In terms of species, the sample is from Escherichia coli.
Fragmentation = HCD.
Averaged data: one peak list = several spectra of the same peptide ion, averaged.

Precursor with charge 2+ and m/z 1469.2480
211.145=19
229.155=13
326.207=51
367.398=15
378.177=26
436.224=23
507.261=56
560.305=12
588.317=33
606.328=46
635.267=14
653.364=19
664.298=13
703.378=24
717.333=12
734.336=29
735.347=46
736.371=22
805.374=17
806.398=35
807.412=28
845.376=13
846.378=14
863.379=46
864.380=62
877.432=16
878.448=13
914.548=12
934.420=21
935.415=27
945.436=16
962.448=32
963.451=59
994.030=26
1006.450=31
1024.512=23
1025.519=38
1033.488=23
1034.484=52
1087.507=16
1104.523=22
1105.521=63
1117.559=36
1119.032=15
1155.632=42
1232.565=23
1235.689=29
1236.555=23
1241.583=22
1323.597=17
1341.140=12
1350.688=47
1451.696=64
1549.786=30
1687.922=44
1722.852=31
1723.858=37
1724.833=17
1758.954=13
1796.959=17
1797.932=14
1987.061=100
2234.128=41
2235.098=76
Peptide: ETTQYQSIPMAPQLNPSHAGGVITLQR
P(correct): 0.60
Peak labels:
211.145=19 "none"
229.155=13 "none"
326.207=51 "none"
367.398=15 "none"
378.177=26 "none"
436.224=23 "none"
507.261=56 "none"
560.305=12 "none"
588.317=33 "none"
606.328=46 "none"
635.267=14 "none"
653.364=19 "none"
664.298=13 "none"
703.378=24 "none"
717.333=12 "none"
734.336=29 "none"
735.347=46 "none"
736.371=22 "none"
805.374=17 "none"
806.398=35 "none"
807.412=28 "none"
845.376=13 "none"
846.378=14 "none"
863.379=46 "none"
864.380=62 "none"
877.432=16 "none"
878.448=13 "none"
914.548=12 "y9"
934.420=21 "b8-NH3"
935.415=27 "none"
945.436=16 "none"
962.448=32 "none"
963.451=59 "none"
994.030=26 "y19++"
1006.450=31 "none"
1024.512=23 "none"
1025.519=38 "none"
1033.488=23 "none"
1034.484=52 "none"
1087.507=16 "none"
1104.523=22 "none"
1105.521=63 "none"
1117.559=36 "none"
1119.032=15 "none"
1155.632=42 "none"
1232.565=23 "b11-H2O"
1235.689=29 "y12"
1236.555=23 "none"
1241.583=22 "none"
1323.597=17 "none"
1341.140=12 "none"
1350.688=47 "none"
1451.696=64 "none"
1549.786=30 "none"
1687.922=44 "y16"
1722.852=31 "none"
1723.858=37 "none"
1724.833=17 "none"
1758.954=13 "y17"
1796.959=17 "none"
1797.932=14 "none"
1987.061=100 "y19"
2234.128=41 "none"
2235.098=76 "none"